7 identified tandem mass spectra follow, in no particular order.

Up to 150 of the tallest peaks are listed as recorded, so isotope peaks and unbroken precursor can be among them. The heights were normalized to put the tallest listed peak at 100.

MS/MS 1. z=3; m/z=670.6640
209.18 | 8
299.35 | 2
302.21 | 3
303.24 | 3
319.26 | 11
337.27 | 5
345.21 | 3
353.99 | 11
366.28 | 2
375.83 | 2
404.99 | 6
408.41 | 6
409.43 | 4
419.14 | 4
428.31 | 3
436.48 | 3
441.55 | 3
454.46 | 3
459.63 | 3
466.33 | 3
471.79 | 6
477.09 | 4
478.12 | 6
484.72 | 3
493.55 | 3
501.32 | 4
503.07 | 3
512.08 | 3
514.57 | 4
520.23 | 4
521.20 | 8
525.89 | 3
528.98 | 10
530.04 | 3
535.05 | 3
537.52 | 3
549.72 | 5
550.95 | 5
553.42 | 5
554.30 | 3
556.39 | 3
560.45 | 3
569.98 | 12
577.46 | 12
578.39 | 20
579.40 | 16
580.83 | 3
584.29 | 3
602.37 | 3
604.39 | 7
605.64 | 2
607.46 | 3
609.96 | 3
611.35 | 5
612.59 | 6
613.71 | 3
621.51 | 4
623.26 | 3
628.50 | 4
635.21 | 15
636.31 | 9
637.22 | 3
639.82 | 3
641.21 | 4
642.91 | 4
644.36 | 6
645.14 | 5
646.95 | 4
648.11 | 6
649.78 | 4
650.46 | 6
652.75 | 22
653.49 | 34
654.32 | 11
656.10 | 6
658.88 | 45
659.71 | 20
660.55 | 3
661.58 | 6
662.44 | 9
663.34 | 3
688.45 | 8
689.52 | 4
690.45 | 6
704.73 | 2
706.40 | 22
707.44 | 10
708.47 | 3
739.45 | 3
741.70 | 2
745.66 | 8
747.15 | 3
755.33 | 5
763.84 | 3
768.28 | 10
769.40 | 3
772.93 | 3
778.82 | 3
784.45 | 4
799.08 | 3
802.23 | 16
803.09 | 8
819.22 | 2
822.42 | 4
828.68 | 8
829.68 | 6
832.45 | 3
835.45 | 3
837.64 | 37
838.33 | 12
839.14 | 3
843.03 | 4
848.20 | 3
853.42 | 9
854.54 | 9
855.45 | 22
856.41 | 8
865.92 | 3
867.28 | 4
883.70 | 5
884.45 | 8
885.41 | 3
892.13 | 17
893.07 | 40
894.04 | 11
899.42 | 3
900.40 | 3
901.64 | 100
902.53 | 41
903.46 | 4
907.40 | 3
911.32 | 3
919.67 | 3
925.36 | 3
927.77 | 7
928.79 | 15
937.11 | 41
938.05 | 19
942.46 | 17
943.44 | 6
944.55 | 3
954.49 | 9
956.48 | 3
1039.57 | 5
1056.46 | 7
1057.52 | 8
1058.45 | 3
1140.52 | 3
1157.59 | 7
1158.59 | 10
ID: HAQALNAFTNSSTNSYKR [almost certain]
PTMs: none; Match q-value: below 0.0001; Measured neutral mass: 2008.970 Da
Matched peaks: y_16 2+ 901.64 | y_17 2+ 937.11 | y_15 2+ 837.64 | y_11 2+ 652.75 | b_7 706.40 | y_7 855.45 | b_11 2+ 578.39 | y_8 942.46 | y_14 2+ 802.23 | b_6 635.21 | y_7-NH3 838.33 | b_3-H2O 319.26 | b_7 2+ 353.99 | b_7 M+1 707.44 | y_6 768.28 | y_9 2+ 528.98 | b_16 2+ 854.54 | b_9 954.49 | b_8 853.42 | y_13 2+ 745.66 | y_7 M+1 856.41 | b_5 521.20 | b_2 209.18 | y_9 1056.46 | y_10 1157.59 | y_8 M+1 943.44 | y_3 466.33 | y_2 303.24 | y_6 M+1 769.40 | y_7-NH3 M+1 839.14

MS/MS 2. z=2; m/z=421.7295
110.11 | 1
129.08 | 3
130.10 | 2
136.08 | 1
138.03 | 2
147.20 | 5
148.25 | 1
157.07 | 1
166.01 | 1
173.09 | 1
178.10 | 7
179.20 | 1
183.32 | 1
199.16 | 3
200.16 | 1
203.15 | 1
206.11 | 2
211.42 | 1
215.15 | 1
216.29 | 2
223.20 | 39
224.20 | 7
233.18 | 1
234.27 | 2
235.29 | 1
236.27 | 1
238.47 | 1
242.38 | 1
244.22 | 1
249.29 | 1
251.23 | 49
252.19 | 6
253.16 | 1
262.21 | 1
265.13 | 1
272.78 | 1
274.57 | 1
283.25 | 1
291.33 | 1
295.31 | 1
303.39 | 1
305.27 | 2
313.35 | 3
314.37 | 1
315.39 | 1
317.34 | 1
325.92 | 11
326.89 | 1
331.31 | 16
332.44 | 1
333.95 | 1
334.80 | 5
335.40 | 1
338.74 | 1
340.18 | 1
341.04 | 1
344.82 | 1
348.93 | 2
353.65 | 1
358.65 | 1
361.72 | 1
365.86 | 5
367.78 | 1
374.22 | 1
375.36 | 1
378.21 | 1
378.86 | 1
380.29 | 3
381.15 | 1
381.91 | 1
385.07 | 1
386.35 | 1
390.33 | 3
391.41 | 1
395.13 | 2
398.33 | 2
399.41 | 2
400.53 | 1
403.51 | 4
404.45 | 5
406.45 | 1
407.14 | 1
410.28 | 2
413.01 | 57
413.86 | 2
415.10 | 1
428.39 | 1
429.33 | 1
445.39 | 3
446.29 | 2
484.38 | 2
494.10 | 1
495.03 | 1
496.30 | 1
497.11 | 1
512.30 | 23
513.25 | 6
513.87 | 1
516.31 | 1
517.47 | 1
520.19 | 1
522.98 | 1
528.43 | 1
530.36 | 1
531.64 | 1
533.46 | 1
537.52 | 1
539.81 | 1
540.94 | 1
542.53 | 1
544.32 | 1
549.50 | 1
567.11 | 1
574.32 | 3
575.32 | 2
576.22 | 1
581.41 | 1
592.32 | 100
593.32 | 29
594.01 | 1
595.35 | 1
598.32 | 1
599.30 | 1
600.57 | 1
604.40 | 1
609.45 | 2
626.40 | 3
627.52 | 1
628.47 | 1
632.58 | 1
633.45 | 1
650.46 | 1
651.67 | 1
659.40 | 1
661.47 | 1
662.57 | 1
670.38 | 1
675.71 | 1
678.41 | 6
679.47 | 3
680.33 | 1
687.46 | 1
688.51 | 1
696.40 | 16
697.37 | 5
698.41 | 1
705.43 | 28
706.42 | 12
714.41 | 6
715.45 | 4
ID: HIFNPSK [almost certain]
PTMs: none; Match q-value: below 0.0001; Measured neutral mass: 841.444 Da
Matched peaks: y_5 592.32 | prec-H2O 2+ 413.01 | b_2 251.23 | a_2 223.20 | y_5 M+1 593.32 | y_6 705.43 | b_4 512.30 | b_6 696.40 | y_3 331.31 | y_6 M+1 706.42 | b_6-H2O 678.41 | b_4 M+1 513.25 | b_6 M+1 697.37 | y_1 147.20 | y_1-H2O 129.08 | y_5-H2O 574.32 | b_3-H2O 380.29 | y_4 445.39 | y_2 234.27 | b_3 398.33 | b_3-H2O M+1 381.15

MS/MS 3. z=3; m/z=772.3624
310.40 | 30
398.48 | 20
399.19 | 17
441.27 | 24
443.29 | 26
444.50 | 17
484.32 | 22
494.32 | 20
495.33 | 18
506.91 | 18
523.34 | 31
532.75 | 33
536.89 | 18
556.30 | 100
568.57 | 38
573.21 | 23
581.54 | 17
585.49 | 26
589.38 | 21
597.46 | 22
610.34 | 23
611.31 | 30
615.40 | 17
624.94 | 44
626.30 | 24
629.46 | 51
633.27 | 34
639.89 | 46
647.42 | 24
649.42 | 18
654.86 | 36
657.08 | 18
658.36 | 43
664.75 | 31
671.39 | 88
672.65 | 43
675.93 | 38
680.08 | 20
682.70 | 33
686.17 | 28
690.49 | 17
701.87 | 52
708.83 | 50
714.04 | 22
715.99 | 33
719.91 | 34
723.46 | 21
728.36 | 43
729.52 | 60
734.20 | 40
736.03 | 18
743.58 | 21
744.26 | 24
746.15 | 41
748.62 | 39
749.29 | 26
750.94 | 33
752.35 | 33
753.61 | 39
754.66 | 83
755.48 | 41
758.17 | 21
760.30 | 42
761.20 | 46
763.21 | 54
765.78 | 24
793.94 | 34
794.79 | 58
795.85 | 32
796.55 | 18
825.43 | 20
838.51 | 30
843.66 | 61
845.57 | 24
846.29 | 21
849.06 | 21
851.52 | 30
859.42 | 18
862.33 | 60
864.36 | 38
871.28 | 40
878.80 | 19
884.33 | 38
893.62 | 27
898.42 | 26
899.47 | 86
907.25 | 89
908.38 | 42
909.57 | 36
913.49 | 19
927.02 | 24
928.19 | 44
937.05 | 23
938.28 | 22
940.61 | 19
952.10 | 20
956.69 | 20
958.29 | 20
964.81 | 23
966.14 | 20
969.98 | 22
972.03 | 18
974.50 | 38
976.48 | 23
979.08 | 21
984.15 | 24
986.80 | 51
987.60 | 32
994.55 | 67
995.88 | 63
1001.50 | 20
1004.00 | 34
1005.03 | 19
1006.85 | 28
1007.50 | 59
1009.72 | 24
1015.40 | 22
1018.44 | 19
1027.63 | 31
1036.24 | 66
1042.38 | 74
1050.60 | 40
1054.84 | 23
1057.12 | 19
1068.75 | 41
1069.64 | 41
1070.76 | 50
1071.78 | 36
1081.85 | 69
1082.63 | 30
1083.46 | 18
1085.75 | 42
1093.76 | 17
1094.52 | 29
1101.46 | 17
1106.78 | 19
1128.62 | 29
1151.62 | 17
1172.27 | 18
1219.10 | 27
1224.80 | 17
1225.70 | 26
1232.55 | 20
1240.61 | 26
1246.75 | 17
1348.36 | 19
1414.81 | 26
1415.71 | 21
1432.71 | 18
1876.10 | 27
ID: LTEVLDEVGLTEDMVDDMYK [almost certain]
PTMs: none; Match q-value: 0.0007; Measured neutral mass: 2314.065 Da
Matched peaks: y_4 556.30 | b_6 or y_5 671.39 | b_8 899.47 | y_17 2+ 986.80 | y_12 2+ 708.83 | b_10 1069.64 | b_4 443.29 | b_13 1414.81 | y_3 441.27 | y_9 2+ 573.21 | y_16 2+ 937.05 | b_13 M+1 1415.71 | y_19 2+ 1101.46

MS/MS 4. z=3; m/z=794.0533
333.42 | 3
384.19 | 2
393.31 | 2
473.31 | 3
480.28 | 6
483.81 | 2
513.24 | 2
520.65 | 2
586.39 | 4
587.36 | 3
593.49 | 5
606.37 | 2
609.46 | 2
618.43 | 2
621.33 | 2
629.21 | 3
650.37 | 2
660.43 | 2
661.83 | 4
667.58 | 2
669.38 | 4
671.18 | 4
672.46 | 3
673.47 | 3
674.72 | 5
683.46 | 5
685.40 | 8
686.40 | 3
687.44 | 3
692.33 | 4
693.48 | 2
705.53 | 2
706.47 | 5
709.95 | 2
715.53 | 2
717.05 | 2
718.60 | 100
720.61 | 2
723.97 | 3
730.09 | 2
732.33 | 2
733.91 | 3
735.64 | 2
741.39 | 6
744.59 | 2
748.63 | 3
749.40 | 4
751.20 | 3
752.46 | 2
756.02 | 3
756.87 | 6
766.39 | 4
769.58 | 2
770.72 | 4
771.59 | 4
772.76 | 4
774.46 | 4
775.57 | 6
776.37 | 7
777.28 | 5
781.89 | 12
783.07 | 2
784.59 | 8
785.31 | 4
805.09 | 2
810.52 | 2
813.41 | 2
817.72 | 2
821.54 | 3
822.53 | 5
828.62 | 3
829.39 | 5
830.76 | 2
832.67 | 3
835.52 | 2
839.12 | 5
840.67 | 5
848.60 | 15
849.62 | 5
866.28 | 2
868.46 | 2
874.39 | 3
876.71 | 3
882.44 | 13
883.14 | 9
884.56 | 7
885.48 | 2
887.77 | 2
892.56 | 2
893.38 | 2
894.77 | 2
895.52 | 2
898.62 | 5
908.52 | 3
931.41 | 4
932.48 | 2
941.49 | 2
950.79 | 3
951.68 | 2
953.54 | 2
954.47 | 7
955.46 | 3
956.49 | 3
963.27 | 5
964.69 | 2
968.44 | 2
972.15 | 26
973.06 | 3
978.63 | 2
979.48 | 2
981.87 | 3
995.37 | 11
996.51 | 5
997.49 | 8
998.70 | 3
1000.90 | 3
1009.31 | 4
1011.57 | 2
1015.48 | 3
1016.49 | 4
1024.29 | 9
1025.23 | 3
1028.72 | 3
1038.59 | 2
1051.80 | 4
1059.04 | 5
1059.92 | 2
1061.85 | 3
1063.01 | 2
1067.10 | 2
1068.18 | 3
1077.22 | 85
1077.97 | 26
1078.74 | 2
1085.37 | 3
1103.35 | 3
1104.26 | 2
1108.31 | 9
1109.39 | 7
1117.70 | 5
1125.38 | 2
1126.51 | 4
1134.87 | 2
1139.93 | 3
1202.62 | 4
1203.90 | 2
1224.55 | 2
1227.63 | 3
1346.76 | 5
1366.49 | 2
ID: ASDAQLVQALGDSESSDLLM(+15.99)SVK [highly likely]
PTMs: oxidation on M20; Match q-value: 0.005; Measured neutral mass: 2379.138 Da
Matched peaks: y_16 2+ 848.60 | y_9 995.37 | b_20 2+ 1024.29 | y_15 2+ 784.59 | b_10 997.49 | b_7 685.40 | b_9 884.56 | y_4 480.28 | y_9 M+1 996.51 | y_6 706.47 | b_6 586.39 | b_7 M+1 686.40 | y_7 821.54 | b_5 473.31 | y_8 908.52 | b_8 813.41 | b_9 M+1 885.48

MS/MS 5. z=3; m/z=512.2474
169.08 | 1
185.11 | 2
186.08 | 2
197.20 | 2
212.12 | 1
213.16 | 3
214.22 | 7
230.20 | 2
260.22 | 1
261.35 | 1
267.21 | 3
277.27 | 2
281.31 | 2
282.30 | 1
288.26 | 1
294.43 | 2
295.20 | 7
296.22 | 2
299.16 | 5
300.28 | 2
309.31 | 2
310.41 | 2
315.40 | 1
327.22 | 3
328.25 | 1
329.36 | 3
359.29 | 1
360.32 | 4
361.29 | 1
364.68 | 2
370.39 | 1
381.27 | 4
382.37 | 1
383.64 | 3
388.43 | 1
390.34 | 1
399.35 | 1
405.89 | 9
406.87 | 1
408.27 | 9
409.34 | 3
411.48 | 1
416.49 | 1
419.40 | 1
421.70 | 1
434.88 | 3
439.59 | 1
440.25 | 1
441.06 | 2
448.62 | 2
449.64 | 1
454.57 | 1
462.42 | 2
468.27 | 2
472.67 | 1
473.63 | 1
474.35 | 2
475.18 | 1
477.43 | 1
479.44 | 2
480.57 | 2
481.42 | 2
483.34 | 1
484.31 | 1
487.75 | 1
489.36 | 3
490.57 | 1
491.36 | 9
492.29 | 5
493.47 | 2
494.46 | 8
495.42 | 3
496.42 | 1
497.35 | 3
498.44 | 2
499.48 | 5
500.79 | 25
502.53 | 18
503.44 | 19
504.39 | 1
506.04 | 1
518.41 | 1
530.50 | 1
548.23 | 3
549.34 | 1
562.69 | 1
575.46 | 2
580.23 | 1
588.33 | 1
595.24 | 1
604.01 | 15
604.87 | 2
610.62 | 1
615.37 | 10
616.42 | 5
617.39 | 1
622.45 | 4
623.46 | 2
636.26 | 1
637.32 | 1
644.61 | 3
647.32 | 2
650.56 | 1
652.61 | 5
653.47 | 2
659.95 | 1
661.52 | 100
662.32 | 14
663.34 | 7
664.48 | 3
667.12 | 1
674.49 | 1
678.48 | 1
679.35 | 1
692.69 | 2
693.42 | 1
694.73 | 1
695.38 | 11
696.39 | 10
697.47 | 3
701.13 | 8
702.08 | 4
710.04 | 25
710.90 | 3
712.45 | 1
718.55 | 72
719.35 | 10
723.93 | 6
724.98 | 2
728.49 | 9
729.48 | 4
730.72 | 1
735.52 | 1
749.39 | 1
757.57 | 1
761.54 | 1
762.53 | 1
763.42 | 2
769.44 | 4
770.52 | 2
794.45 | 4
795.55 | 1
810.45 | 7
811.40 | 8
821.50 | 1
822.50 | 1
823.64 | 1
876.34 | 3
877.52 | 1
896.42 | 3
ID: VNDGNHEFIQSFK [almost certain]
PTMs: none; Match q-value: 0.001; Measured neutral mass: 1533.720 Da
Matched peaks: y_11 2+ 661.52 | y_12 2+ 718.55 | y_10 2+ 604.01 | y_4-H2O 491.36 | b_2 214.22 | y_3 381.27 | y_6 769.44 | y_5 622.45 | y_9 2+ 575.46 | a_2 186.08 | y_6 M+1 770.52 | y_3 M+1 382.37

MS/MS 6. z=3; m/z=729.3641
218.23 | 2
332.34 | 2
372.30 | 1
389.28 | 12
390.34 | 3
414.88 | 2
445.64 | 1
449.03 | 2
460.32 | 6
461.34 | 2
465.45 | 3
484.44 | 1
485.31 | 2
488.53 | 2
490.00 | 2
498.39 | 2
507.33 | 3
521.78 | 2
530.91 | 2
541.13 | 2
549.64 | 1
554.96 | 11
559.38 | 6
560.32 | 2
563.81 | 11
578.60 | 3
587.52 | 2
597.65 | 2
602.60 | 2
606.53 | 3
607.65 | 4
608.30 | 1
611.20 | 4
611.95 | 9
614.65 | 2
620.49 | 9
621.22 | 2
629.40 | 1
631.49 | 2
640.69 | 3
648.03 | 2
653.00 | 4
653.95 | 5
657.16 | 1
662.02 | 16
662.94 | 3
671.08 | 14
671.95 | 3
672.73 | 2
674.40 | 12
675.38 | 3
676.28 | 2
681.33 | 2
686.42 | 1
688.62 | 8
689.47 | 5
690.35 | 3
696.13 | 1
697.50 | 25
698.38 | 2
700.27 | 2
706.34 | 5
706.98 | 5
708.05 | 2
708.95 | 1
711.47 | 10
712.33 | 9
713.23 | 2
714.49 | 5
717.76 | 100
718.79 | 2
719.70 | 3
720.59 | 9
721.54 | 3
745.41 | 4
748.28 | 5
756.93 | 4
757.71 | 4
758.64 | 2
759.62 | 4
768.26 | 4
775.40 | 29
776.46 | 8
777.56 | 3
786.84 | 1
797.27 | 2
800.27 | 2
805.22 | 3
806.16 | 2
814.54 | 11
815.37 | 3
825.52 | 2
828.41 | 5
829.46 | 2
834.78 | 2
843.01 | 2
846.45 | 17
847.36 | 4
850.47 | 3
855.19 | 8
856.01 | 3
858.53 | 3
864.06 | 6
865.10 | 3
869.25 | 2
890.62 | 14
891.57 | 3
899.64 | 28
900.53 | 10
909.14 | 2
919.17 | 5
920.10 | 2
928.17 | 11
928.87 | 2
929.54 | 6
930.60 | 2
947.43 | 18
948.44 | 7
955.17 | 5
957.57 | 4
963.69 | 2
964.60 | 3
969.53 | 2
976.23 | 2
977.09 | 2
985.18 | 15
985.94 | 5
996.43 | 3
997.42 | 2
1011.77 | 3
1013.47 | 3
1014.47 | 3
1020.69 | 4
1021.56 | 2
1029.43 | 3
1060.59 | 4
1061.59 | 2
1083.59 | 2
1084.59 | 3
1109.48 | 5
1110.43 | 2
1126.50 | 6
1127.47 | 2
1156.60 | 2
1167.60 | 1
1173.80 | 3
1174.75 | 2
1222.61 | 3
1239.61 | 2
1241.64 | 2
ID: QMTEADHTVIITATDVAGNAK [almost certain]
PTMs: none; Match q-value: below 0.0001; Measured neutral mass: 2185.070 Da
Matched peaks: y_8 775.40 | b_17 2+ 899.64 | b_13-H2O 2+ 697.50 | y_10 947.43 | y_9 846.45 | b_12-H2O 2+ 662.02 | b_19 2+ 985.18 | b_17-H2O 2+ 890.62 | b_12 2+ 671.08 | y_4 389.28 | y_7 674.40 | b_15 2+ 814.54 | b_18 2+ 928.17 | b_10 2+ 563.81 | b_10-H2O 2+ 554.96 | b_11 2+ 620.49 | y_8 M+1 776.46 | y_10 M+1 948.44 | y_6 559.38 | b_10 1126.50 | y_5 460.32 | b_13 2+ 706.34 | y_9-H2O 828.41 | y_9 M+1 847.36 | b_14 2+ 756.93 | y_11 1060.59 | b_9 1013.47 | b_9-NH3 996.43 | y_4 M+1 390.34 | y_7 M+1 675.38 | y_5 M+1 461.34 | b_11 1239.61 | y_11 M+1 1061.59 | y_9-H2O M+1 829.46 | b_10 M+1 1127.47 | b_9-NH3 M+1 997.42 | y_6 M+1 560.32

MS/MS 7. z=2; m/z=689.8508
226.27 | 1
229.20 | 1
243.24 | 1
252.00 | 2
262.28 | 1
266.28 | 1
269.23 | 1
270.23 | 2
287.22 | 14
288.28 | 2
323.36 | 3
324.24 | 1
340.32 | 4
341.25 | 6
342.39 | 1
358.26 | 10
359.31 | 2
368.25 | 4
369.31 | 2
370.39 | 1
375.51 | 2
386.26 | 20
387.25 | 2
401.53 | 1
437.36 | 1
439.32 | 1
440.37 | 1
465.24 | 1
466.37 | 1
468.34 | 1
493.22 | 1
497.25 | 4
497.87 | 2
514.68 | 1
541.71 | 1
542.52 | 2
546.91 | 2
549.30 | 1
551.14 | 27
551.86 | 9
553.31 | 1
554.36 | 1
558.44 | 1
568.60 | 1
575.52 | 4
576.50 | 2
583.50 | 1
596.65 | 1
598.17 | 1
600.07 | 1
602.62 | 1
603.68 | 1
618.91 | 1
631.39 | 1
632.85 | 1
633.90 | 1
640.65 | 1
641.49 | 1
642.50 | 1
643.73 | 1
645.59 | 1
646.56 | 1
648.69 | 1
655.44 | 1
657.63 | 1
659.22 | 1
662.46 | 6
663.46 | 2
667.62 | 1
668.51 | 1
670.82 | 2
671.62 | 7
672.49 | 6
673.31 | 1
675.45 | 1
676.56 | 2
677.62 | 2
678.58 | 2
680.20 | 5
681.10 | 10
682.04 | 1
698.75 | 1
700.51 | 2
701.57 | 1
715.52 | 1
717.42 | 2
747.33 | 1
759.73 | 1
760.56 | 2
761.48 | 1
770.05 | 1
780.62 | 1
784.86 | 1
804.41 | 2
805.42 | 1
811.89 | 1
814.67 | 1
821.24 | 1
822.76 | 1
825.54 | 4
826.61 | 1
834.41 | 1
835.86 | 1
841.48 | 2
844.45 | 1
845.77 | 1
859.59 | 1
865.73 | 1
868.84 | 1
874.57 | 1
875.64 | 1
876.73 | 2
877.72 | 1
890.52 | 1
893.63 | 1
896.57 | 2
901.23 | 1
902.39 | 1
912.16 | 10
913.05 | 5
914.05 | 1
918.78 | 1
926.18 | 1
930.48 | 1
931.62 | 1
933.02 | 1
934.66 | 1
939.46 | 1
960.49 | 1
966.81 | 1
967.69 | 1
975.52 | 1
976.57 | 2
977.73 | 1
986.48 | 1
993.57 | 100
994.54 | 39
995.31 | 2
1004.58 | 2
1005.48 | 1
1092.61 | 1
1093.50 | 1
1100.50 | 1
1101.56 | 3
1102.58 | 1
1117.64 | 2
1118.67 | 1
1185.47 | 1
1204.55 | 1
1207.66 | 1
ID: GNDVPAYSSLISR [almost certain]
PTMs: none; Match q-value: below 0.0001; Measured neutral mass: 1377.687 Da
Matched peaks: y_9 993.57 | y_9 M+1 994.54 | b_4 386.26 | b_3 287.22 | a_4 or y_3-NH3 358.26 | prec-H2O 2+ 681.10 | y_6 662.46 | b_4-H2O 368.25 | y_5 575.52 | y_7 825.54 | b_4 M+1 387.25 | b_7 717.42 | y_8 896.57 | y_6 M+1 663.46 | y_7 M+1 826.61

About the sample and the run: The study covers Bathymodiolus thermophilus and Bathymodiolus azoricus. The sample: material: gill tissue. Proteins were digested with trypsin. MS2 resolution: low (0.5 m/z tolerance).